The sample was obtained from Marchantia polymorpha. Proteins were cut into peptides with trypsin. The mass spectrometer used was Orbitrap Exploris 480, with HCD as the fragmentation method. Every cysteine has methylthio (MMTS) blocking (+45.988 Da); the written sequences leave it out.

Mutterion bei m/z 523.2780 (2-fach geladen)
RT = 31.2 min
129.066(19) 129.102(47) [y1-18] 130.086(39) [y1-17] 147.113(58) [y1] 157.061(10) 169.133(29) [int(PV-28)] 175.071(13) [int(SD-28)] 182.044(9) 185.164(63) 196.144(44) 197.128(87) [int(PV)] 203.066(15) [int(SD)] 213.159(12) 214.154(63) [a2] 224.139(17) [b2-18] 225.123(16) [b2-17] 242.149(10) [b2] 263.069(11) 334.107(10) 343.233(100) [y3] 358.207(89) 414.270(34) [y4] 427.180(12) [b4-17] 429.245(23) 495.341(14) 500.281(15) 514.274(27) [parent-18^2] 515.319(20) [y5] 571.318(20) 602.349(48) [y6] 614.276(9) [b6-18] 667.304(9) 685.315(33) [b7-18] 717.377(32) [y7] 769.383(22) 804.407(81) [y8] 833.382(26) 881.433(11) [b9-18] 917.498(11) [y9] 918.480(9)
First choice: QLSDSTAPVK (0.99)
Mods: none | Neutral mass: 1044.541 Da | Cleavage: one end was not made by the enzyme | Order not shown by the fragments: P8-V9